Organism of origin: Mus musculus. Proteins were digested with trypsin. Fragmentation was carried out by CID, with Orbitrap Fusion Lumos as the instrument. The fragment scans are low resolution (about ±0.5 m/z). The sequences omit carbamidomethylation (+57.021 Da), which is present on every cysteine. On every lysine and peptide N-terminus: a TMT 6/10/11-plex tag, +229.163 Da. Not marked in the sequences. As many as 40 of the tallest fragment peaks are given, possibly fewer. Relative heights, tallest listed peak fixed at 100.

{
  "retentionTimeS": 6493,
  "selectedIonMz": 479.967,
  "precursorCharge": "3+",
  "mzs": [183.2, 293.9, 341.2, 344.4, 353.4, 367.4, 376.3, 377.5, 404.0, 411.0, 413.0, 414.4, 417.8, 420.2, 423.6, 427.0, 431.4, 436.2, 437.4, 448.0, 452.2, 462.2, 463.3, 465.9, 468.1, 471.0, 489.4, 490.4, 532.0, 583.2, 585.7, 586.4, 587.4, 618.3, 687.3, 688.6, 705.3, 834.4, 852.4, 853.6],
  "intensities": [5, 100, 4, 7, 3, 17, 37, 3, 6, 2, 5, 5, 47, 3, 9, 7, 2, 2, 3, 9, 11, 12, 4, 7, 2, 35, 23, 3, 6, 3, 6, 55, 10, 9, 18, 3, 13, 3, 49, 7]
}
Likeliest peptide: QLFSFPIK (confidence 99%)
Modified residues: only the fixed ones
Theoretical neutral mass: 1436.8797 Da
Intensity explained: 72%
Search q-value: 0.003
Protein: CCR4-NOT transcription complex subunit 1 (Cnot1, Q6ZQ08)
Taxon: Mus musculus
Neutral mass: 1436.879 Da
Order not shown by the fragments: Q1-F3
Annotation: 376.3 = y1; 489.4 = y2; 586.4 = y3; 293.9 = y3++; 367.4 = y4++; 618.3 = b3; 705.3 = b4; 353.4 = b4++; 852.4 = b5; 687.3 = b4-H2O; 834.4 = b5-H2O; 417.8 = b5-H2O++; 377.5 = y1 isotope; 490.4 = y2 isotope; 587.4 = y3 isotope; 853.6 = b5 isotope